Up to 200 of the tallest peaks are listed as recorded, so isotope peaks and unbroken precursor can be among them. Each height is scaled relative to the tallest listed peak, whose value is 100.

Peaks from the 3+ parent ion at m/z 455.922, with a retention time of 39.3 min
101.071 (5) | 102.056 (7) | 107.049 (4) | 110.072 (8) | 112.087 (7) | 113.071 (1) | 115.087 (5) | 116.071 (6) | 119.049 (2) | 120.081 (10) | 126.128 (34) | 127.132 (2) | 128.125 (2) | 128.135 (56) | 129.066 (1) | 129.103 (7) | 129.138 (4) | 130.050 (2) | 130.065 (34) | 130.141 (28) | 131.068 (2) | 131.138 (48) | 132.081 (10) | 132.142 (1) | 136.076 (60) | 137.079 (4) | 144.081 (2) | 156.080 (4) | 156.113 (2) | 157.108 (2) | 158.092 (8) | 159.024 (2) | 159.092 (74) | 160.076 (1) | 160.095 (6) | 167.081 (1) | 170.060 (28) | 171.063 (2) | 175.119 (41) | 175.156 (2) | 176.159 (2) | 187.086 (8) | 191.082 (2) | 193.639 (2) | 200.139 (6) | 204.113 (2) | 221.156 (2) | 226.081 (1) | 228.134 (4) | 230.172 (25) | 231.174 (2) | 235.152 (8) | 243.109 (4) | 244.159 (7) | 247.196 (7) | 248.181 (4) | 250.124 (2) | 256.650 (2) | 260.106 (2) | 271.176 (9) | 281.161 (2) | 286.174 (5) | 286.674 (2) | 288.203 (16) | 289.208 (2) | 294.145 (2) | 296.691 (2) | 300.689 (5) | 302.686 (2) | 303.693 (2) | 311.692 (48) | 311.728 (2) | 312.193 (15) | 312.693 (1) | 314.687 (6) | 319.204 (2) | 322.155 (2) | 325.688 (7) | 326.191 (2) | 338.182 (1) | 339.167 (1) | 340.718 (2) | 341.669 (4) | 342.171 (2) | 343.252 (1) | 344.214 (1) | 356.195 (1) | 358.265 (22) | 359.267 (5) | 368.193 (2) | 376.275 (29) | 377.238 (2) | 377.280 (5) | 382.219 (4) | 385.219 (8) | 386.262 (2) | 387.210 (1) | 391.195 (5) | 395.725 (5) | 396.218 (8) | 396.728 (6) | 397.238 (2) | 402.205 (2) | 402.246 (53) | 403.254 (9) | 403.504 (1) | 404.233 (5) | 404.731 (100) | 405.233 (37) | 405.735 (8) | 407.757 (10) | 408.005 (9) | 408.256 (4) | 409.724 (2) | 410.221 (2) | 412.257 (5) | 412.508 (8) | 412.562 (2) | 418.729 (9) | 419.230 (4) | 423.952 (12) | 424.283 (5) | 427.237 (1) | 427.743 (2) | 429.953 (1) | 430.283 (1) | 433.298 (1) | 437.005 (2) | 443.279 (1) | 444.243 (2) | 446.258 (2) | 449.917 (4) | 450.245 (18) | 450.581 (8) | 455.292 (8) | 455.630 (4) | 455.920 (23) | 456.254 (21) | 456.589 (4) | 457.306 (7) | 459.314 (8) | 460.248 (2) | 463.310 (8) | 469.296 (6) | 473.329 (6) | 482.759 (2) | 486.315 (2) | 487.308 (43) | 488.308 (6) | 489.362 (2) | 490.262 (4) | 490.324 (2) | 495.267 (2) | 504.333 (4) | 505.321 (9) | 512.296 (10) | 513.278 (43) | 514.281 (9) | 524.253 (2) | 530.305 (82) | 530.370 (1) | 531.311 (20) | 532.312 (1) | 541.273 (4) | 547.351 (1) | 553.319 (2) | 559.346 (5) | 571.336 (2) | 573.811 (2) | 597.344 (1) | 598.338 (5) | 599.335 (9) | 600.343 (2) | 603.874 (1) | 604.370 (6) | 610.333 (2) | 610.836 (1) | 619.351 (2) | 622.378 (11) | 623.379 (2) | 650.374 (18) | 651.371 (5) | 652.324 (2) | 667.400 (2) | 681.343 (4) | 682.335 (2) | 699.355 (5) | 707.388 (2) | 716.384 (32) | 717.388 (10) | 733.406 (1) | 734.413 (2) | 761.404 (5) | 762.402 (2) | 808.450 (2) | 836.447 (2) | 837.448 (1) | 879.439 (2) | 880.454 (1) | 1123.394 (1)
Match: K(tmt)EYWQNLR, probability 55%; else (tmt)-KEYWQNLR, probability 35%
From protein: Betaine--homocysteine S-methyltransferase 1 (Bhmt, O35490)
Taxon: Mus musculus
Precursor neutral mass: 1364.744 Da
Peak identities, taking the likeliest candidate: imm. Q at 101.07; imm. E at 102.06; imm. R-17 at 112.09; reporter ion at 126.13; reporter ion at 127.13; reporter ion at 128.13; reporter ion at 128.14; reporter ion at 129.14; reporter ion at 130.14; reporter ion at 131.14; reporter ion isotope at 132.14; imm. Y at 136.08; imm. Y isotope at 137.08; y1-18 at 157.11; y1-17 at 158.09; imm. W at 159.09; imm. W isotope at 160.10; y1 at 175.12; NL-28 internal at 200.14; NL internal at 228.13; intact tag at 230.17; intact tag isotope at 231.17; b2-18^2+ at 235.15; QN internal at 243.11; b2^2+ at 244.16; y2-17 at 271.18; y2 at 288.20; y2 isotope at 289.21; b3^2+ at 325.69; b3^2+ isotope at 326.19; QNL internal at 356.20; y3-17 at 385.22; y3 at 402.25; b4-18^2+ at 409.72; b4^2+ at 418.73; b4^2+ isotope at 419.23; p-18^3+ at 449.92; p-17^3+ at 450.25; p-17^3+ isotope at 450.58; p^3+ at 455.92; p^3+ isotope at 456.25; p^3+ 2nd isotope at 456.59; a2 at 459.31; b2-18 at 469.30; b5^2+ at 482.76; b2 at 487.31; b2 isotope at 488.31; y4-18 at 512.30; y4-17 at 513.28; y4-17 isotope at 514.28; y4 at 530.31; y4 isotope at 531.31; y4 2nd isotope at 532.31; a3 at 622.38; a3 isotope at 623.38; b3 at 650.37; b3 isotope at 651.37; y5-17 at 699.36; y5 at 716.38; y5 isotope at 717.39; a4 at 808.45; b4 at 836.45; b4 isotope at 837.45; y6 at 879.44

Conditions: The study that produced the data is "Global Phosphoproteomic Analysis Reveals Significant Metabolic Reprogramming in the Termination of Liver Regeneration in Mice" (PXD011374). Species: Mus musculus. Recorded for this sample: material: liver; extract: phosphopeptides (IMAC enrichment). Cleaved with trypsin. How were the spectra acquired? On Q Exactive Plus, using HCD.